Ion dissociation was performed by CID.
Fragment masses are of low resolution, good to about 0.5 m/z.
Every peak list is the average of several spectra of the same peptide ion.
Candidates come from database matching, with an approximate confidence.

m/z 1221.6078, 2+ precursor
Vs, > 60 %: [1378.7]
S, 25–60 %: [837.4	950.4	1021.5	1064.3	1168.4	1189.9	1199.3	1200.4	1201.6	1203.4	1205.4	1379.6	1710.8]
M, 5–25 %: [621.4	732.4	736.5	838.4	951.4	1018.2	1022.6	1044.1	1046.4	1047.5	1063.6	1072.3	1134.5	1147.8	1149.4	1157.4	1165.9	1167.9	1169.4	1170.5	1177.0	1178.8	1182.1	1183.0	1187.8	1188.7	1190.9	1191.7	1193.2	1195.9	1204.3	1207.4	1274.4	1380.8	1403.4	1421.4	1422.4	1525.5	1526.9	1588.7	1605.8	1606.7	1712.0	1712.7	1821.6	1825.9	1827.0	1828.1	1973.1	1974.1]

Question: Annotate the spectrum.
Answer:
y5 621.4
y7 +TD 837.4
y8 +I 950.4
y9 +A 1021.5
y12 +PLF 1378.7
y15 +GQM[Oxidation] 1710.8
y16 +D 1825.9
b6 732.4
b9 +GQM[Oxidation] 1064.3
b14 1605.8
b9-H2O 1046.4
b14-NH3 1588.7
y7 M+1 838.4
y8 M+1 951.4
y9 M+1 1022.6
y12 M+1 1379.6
b14 M+1 1606.7
y15 M+1 1712.0
y16 M+1 1827.0

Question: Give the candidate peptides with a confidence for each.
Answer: IWGLFDGQM[Oxidation]PLFAITDTEMIK
Posterior probability: 99%

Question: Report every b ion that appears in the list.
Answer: b6, b9 and b14.

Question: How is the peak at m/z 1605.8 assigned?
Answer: That peak, m/z 1605.8, is b14: the first 14 residues (IWGLFDGQMPLFAI), charge 1+.